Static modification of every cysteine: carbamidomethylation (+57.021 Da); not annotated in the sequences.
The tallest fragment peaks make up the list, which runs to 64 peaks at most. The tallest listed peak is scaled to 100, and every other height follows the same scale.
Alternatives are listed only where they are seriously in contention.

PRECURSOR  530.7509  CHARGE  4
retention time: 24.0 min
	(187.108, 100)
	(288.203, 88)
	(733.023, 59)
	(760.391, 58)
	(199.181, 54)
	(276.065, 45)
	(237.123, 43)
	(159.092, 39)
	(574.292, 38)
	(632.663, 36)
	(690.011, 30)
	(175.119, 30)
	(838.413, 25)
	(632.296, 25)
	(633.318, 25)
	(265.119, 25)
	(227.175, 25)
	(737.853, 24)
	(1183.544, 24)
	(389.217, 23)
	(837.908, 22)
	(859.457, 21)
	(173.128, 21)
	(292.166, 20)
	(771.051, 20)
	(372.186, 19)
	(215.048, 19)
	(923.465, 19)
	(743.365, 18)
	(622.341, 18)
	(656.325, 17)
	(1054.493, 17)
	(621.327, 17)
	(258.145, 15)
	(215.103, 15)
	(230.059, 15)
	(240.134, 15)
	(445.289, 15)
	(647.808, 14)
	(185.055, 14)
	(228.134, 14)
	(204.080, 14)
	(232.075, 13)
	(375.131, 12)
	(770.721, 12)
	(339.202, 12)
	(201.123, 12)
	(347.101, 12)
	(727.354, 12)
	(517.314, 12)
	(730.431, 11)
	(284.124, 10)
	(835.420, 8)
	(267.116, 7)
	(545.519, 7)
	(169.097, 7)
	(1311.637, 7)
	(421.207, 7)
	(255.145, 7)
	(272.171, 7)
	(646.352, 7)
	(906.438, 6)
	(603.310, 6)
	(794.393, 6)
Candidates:
#1 ACDVSLYKEMYNEKNQK - secure, 99%
Mods: only the fixed ones
Molecular formula: C90H142N24O31S2
Theoretical neutral mass: 2118.9714 Da
Precursor error: +1.4 ppm
Intensity explained: 28%
Bond coverage: 13 of 16
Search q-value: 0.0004
Neutral mass: 2118.974 Da
Marked peaks:
	(187.108, 100) <?>
	(288.203, 88) <?>
	(733.023, 59) <?>
	(760.391, 58) <y6>
	(199.181, 54) <?>
	(276.065, 45) <?>
	(237.123, 43) <?>
	(159.092, 39) <?>
	(574.292, 38) <?>
	(632.663, 36) <?>
	(690.011, 30) <?>
	(175.119, 30) <?>
	(838.413, 25) <y13^2 13C>
	(632.296, 25) <?>
	(633.318, 25) <?>
	(265.119, 25) <?>
	(227.175, 25) <?>
	(737.853, 24) <y11^2>
	(1183.544, 24) <y9>
	(389.217, 23) <y3>
	(837.908, 22) <y13^2>
	(859.457, 21) <?>
	(173.128, 21) <?>
	(292.166, 20) <?>
	(771.051, 20) <?>
	(372.186, 19) <y3-NH3>
	(215.048, 19) <?>
	(923.465, 19) <y7>
	(743.365, 18) <y6-NH3>
	(622.341, 18) <?>
	(656.325, 17) <y10^2>
	(1054.493, 17) <y8>
	(621.327, 17) <?>
	(258.145, 15) <y2-NH3>
	(215.103, 15) <?>
	(230.059, 15) <?>
	(240.134, 15) <?>
	(445.289, 15) <?>
	(647.808, 14) <y10-NH3^2>
	(185.055, 14) <?>
	(228.134, 14) <?>
	(204.080, 14) <a2>
	(232.075, 13) <b2>
	(375.131, 12) <int CDV>
	(770.721, 12) <?>
	(339.202, 12) <?>
	(201.123, 12) <?>
	(347.101, 12) <b3>
	(727.354, 12) <?>
	(517.314, 12) <y4>
	(730.431, 11) <?>
	(284.124, 10) <?>
	(835.420, 8) <?>
	(267.116, 7) <?>
	(545.519, 7) <?>
	(169.097, 7) <?>
	(1311.637, 7) <y10>
	(421.207, 7) <int YKE>
	(255.145, 7) <?>
	(272.171, 7) <?>
	(646.352, 7) <y5>
	(906.438, 6) <y7-NH3>
	(603.310, 6) <?>
	(794.393, 6) <y12^2>

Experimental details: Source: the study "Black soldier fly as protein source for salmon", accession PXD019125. Sample from Salmo salar. enzyme=trypsin. These are HCD spectra acquired on Q Exactive.